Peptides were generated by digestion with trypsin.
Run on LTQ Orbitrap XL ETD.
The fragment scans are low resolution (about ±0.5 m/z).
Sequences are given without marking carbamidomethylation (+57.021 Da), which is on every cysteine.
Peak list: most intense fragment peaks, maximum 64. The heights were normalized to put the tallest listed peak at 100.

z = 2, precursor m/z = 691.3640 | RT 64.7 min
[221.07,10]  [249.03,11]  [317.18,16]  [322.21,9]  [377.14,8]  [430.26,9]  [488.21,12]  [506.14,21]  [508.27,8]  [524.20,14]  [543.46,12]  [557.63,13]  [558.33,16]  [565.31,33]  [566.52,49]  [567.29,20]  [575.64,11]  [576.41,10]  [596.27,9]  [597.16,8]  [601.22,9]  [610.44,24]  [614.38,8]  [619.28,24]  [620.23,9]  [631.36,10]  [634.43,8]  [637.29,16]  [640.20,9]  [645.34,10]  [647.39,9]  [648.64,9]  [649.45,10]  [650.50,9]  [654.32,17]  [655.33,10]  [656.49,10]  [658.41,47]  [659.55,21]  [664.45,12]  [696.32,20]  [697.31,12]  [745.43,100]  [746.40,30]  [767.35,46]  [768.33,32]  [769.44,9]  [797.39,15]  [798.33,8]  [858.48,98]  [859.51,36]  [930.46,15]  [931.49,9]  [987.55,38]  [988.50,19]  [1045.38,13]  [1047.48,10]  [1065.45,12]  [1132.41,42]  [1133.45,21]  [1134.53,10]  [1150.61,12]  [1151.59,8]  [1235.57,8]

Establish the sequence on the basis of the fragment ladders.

Precursor (2+) at m/z 691.3640: neutral mass 1380.713 Da.

The y series is read from the C-terminus and starts from water plus a proton (19.018):
y 317.18: +298.16 = a gap, not read here
y 430.26: +113.08 = L/I
y 543.46: +113.20 = L/I
y 658.41: +114.95 = D
y 745.43: +87.02 = S
y 858.48: +113.05 = L/I
y 987.55: +129.07 = E
y 1150.61: +163.06 = Y
Gap between the last y ion and the whole peptide (MH+): 231.11 = possibly A + C(+57.02)

b ions: N-terminus first, starting mass one proton (1.007):
b 524.20: +523.19 = a gap, not read here
b 637.29: +113.09 = L/I
b 1065.45: +428.16 = a gap, not read here
b 1235.57: +170.12 = possibly A + V, or G + L/I
Remaining mass between the last b ion and MH+ - H2O: 128.14 = K/Q

That gives <gap 231.11>YELSDLL<gap 170.12>(K/Q); these steps do not settle the rest. L = Leu or Ile.

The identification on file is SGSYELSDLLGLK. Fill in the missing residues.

231.11: SGS, 231.086 by calculation
170.12: GL, 170.106 by calculation
Peptide mass: 1380.714 Da (calculated).

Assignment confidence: 99%
Peak assignments: 317.18 (y3 +GLK), 430.26 (y4 +L), 543.46 (y5 +L), 658.41 (y6 +D), 745.43 (y7 +S), 858.48 (y8 +L), 987.55 (y9 +E), 1150.61 (y10 +Y), 524.20 (b5), 637.29 (b6 +L), 1065.45 (b10), 1235.57 (b12 +GL), 377.14 (b4-H2O), 506.14 (b5-H2O), 1047.48 (b10-H2O), 696.32 (a7), 619.28 (b6-H2O or y11^2), 659.55 (y6+i), 746.40 (y7+i), 859.51 (y8+i), 988.50 (y9+i), 1151.59 (y10+i)